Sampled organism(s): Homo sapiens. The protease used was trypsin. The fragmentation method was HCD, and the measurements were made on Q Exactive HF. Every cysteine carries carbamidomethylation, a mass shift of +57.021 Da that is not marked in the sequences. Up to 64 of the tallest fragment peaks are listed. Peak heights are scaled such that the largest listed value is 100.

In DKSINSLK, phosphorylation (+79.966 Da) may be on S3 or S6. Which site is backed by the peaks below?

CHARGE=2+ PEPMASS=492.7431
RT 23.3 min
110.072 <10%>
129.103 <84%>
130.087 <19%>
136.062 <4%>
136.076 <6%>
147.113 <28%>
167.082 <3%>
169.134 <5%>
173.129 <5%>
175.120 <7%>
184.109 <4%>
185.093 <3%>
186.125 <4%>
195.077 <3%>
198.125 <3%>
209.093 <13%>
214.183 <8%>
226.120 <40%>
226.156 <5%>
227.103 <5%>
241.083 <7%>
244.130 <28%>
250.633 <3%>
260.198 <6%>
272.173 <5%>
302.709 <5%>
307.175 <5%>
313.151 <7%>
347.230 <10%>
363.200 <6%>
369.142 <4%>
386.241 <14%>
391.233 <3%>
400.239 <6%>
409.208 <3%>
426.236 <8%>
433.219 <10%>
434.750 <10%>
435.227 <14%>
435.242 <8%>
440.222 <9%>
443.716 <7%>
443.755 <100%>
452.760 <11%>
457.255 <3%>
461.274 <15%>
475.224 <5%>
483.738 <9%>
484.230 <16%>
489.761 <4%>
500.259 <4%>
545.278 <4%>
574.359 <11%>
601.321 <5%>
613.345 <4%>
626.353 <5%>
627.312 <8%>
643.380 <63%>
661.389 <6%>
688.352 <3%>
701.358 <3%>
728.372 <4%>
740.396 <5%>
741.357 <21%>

The modification lies on S3, hence DKS(ph)INSLK. ion(s): y3 at 347.230, y4 at 461.274 and y5 at 574.359 | fits: S3 | does not fit: S6.

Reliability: secure, 99%
Explained peaks: 443.755 -> p-H3PO4^2, 129.103 -> y1-H2O, 643.380 -> y6-H3PO4, 226.120 -> b2-H2O, 244.130 -> b2, 147.113 -> y1, 741.357 -> y6, 130.087 -> y1-NH3, 484.230 -> p-NH3^2, 461.274 -> y4, 386.241 -> y7-H3PO4^2, 435.227 -> y7^2, 574.359 -> y5, 347.230 -> y3, 483.738 -> p-H2O^2, 627.312 -> b6-H3PO4, 426.236 -> b4-H3PO4, 313.151 -> b3-H3PO4, 260.198 -> y2, 227.103 -> b2-NH3, 740.396 -> b7-H3PO4